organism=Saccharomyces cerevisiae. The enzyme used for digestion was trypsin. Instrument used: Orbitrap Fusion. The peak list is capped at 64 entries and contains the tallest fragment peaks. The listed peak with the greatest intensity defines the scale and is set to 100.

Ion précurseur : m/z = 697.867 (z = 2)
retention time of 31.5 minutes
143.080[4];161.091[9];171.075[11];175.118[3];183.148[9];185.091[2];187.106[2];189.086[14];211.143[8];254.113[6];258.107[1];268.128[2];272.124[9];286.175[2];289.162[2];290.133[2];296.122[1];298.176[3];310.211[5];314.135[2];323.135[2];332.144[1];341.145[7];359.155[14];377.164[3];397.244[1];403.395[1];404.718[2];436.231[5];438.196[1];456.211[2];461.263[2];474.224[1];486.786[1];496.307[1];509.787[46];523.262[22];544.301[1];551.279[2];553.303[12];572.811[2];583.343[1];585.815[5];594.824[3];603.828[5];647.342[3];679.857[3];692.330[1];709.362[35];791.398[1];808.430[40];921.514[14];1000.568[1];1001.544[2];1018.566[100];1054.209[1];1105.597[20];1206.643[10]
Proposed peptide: TSTSPIVK(+58.01)SFNR (confidence 75%)
Observed mass: 1393.719 Da
Identified fragments: 161.091 (a2); 171.075 (b2-H2O); 175.118 (y1); 183.148 (internal-PI-CO); 185.091 (internal-SP); 189.086 (b2); 211.143 (internal-PI); 272.124 (b3-H2O); 286.175 (internal-VK(+58.01)); 289.162 (y2); 290.133 (b3); 298.176 (internal-SPI); 310.211 (internal-PIV); 359.155 (b4-H2O); 377.164 (b4); 397.244 (internal-SPIV); 404.718 (y6²⁺); 436.231 (y3); 456.211 (b5-H2O); 461.263 (y7²⁺); 474.224 (b5); 509.787 (y8²⁺); 523.262 (y4); 544.301 (y9-H2O²⁺); 553.303 (y9²⁺); 583.343 (internal-PIVK(+58.01)S); 594.824 (y10-H2O²⁺); 603.828 (y10²⁺); 647.342 (y11²⁺); 692.330 (y5-NH3); 709.362 (y5); 791.398 (y6-NH3); 808.430 (y6); 921.514 (y7); 1001.544 (y8-NH3); 1018.566 (y8); 1105.597 (y9); 1206.643 (y10)